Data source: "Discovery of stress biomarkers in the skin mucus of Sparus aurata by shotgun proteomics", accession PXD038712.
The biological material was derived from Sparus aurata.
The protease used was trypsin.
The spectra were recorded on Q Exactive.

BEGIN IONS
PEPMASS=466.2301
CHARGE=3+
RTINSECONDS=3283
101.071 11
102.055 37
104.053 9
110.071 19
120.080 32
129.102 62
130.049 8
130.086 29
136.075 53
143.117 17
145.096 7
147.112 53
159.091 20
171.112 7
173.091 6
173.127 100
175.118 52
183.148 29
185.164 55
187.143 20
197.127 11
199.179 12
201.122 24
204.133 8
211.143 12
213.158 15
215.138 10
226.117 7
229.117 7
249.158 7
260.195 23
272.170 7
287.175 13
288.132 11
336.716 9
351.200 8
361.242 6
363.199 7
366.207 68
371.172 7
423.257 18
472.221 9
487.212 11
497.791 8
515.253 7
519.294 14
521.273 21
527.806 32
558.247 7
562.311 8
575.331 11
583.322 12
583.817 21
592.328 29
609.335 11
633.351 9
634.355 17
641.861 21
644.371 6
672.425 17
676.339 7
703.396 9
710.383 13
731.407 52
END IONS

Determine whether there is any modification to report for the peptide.
Negative.

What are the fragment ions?
| m/z | ion |
|---|---|
| 147.112 | y1 +K |
| 260.195 | y2 +L |
| 423.257 | y3 +Y |
| 609.335 | y4 +W |
| 710.383 | y5 +T |
| 487.212 | b4 |
| 558.247 | b5 +A |
| 129.102 | y1-H2O |
| 130.086 | y1-NH3 |
| 226.117 | b2-NH3 |
| 102.055 | imm E |
| 136.075 | imm Y |
| 159.091 | imm W |

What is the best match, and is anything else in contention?
NKDEAETWYLK - confident

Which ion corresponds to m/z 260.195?
Peak at m/z 260.195, assigned y2: the last 2 residues (LK), charge 1+.

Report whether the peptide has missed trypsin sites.
1 missed: after K2.

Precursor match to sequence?
The theoretical m/z is 466.2296, which gives an error of +1.0 ppm.